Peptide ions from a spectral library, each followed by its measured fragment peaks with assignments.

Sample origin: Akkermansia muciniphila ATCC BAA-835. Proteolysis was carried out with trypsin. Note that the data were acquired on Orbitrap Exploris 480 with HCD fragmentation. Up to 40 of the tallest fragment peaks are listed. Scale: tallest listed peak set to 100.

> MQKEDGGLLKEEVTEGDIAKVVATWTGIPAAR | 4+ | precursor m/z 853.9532
104.053(31) = immonium M,
129.102(91),
130.065(13),
149.074(19),
159.092(26) = immonium W,
200.139(11) = int. AK,
260.107(38) = b2,
414.246(85) = y4,
584.351(85) = y6,
615.314(13) = b11++,
632.270(13) = b5,
679.834(19) = b12++,
685.399(100) = y7,
729.369(22) = b13++,
757.724(23) = b21+++,
814.432(13) = b23+++,
844.416(15) = b15++,
849.451(19) = prec-H2O++++,
849.700(28) = prec-NH3++++,
849.951(22) = prec-NH3++++ iso1,
863.487(14) = y17++,
871.478(59) = y8,
928.510(17),
930.439(39) = b17++,
972.517(76) = y9,
978.528(35) = y19++,
986.979(20) = b18++,
1009.206(14) = y29+++,
1022.501(38) = b19++,
1028.063(15) = y20++,
1031.018(12),
1043.563(66) = y10,
1051.905(27) = y30+++,
1086.554(11) = b20++,
1092.588(14) = y21++,
1142.631(51) = y11,
1157.112(19) = y22++,
1221.147(12),
1241.699(21) = y12,
1271.660(12) = b24++
Assignment confidence: confident

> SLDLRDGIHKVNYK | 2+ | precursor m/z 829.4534
129.102(12) = y1-H2O,
274.103(7),
310.176(9) = y2,
403.147(8),
424.219(31) = y3,
474.179(10),
496.275(14),
523.286(21) = y4,
527.205(7),
545.216(16),
568.315(17) = b10++,
569.254(9),
595.348(7),
608.842(11) = b11-H2O++,
617.849(16) = b11++,
644.288(8),
651.381(12) = y5,
663.376(7) = y11-NH3++,
668.328(8),
671.883(56) = y11++,
674.870(23) = b12++,
700.362(13) = b6,
742.405(13),
756.402(41) = b13++,
765.408(20),
788.444(9) = y6,
811.461(11),
811.931(7),
820.451(45) = prec-H2O++,
820.944(55) = prec-NH3++,
870.467(15) = b8,
958.545(7) = y8,
1007.528(21) = b9,
1014.510(100),
1085.546(24),
1135.622(22) = b10,
1156.584(18),
1206.699(7) = a11,
1234.689(18) = b11,
1285.632(10)
Assignment confidence: confident

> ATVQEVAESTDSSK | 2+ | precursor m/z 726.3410
129.102(9) = y1-H2O,
173.092(17) = b2,
175.119(17),
228.134(27) = int. VQ,
254.149(28) = b3-H2O,
258.105(11) = int. QE,
289.187(8),
321.177(11) = y3,
340.148(8),
357.176(17) = int. VQE,
366.177(8),
400.219(8) = b4,
436.203(8) = y4,
474.282(69),
511.252(8) = b5-H2O,
529.260(15) = b5,
537.248(11) = y5,
581.766(32) = y11-H2O++,
624.280(32) = y6,
628.344(9),
654.851(10),
690.378(8),
708.352(9),
709.339(27),
717.379(15),
751.388(10),
753.320(31) = y7,
822.428(22),
823.433(29),
824.360(100) = y8,
923.432(65) = y9,
935.512(17),
936.517(27),
1034.460(12) = y10-H2O,
1052.473(77) = y10,
1064.614(8),
1065.608(12),
1163.506(31) = y11-NH3,
1180.532(33) = y11,
1279.592(10) = y12
Assignment confidence: fairly confident

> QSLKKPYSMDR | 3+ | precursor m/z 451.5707
129.102(18),
130.086(2),
147.112(3),
175.119(4) = y1,
185.165(57),
213.159(22),
231.097(3),
233.128(2),
242.186(4),
257.197(2),
275.207(7),
302.134(10),
345.212(3),
384.672(4) = y6++,
385.742(3),
387.225(3),
388.292(3),
394.747(6),
400.738(4),
415.219(6),
421.186(3) = y3,
439.892(2),
442.282(5),
445.567(10) = prec-H2O+++,
445.896(20) = prec-NH3+++,
448.717(3) = y7++,
459.329(8),
508.219(11) = y4,
514.286(2),
543.312(2),
561.318(2),
567.362(2) = b5-H2O,
588.370(7),
671.279(5) = y5,
671.410(3),
689.419(100),
768.334(10) = y6,
770.477(3),
788.487(27),
896.434(2) = y7
Assignment confidence: confident